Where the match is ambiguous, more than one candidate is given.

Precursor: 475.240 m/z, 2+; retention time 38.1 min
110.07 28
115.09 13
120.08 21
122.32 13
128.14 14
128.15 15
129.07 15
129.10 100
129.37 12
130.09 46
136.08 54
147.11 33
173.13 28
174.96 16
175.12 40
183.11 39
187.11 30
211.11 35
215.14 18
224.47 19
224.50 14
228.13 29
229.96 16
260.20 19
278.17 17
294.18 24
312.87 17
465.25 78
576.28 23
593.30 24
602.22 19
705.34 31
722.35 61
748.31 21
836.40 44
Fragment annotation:
  147.11 y(1)
  294.18 y(2)
  465.25 y(4)
  593.30 y(5)
  722.35 y(6)
  836.40 y(7)
  228.13 b(2)
  129.10 y(1)-H2O
  130.09 y(1)-NH3
  576.28 y(5)-NH3
  211.11 b(2)-NH3
  120.08 imm(F)
Match: LNEQGNFK
How sure: very strong, 99%
Molecular formula: C41H64N12O14
Monoisotopic mass: 948.4665 Da
Backbone bonds with an ion: 6 of 7
Neutral mass: 948.465 Da

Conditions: The sample was obtained from Homo sapiens. The sample: material: immortalized podocytes, streptavidin pulldown; treatment: BioID bait Rac1; genotype: nucleotide-free mutant. Enzyme used for proteolysis: trypsin. The experiment used Orbitrap Fusion as its mass spectrometer.